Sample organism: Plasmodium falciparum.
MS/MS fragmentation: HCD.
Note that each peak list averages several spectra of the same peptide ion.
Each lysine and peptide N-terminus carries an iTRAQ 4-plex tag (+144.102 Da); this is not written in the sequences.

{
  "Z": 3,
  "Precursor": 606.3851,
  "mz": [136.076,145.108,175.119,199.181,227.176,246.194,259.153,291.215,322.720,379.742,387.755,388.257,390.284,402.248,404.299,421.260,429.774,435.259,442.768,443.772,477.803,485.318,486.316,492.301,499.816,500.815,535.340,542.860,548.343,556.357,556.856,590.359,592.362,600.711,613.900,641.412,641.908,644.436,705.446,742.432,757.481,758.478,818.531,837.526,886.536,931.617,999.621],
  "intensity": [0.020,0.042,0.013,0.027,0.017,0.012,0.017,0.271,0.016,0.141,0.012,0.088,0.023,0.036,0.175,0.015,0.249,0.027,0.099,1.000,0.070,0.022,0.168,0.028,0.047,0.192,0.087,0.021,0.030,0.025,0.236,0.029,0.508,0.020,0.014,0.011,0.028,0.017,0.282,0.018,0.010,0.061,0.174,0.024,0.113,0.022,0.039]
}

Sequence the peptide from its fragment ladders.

Precursor at m/z 606.3851 and 3+, hence neutral mass 1816.133 Da.

We read the y series from the C-terminus, starting from water plus a proton (19.018):
y1 291.215: +272.197 = K(+144.10)
y2 404.299: +113.084 = L/I
y3 535.340: +131.041 = M
y4 592.362: +57.022 = G
y5 705.446: +113.084 = L/I
y6 818.531: +113.085 = L/I
y7 931.617: +113.086 = L/I
From the final y ion to the full peptide (MH+): 885.52 = unidentified residues

b series from the N-terminal end, starting value H+ (1.007):
b1 259.153: +258.146 = N with the terminal +144.10
b3 644.436: +385.283 = possibly K(+144.10) + L/I
b4 758.478: +114.042 = N
b5 886.536: +128.058 = Q
b6 999.621: +113.085 = L/I

Together the steps give N{385.283}NQLLLGMLK, with each open stretch written as its mass. Any L could be I.

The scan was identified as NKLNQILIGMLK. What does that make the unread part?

- K(itraq4)L: calculated 385.281, observed 385.283
Its calculated mass is 1816.133 Da, and the precursor gives 1816.133.

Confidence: 99%
Fragment assignments:
145.108  intact tag
199.181  int IL-CO
227.176  int IL
259.153  b1
291.215  y1
322.720  b3(2+)
379.742  b4(2+)
404.299  y2
435.259  b5-NH3(2+)
443.772  b5(2+)
535.340  y3
548.343  b7-NH3(2+)
556.856  b7(2+)
592.362  y4
600.711  precursor-NH3(3+)
641.908  b9(2+)
644.436  b3
705.446  y5
758.478  b4
818.531  y6
886.536  b5
931.617  y7
999.621  b6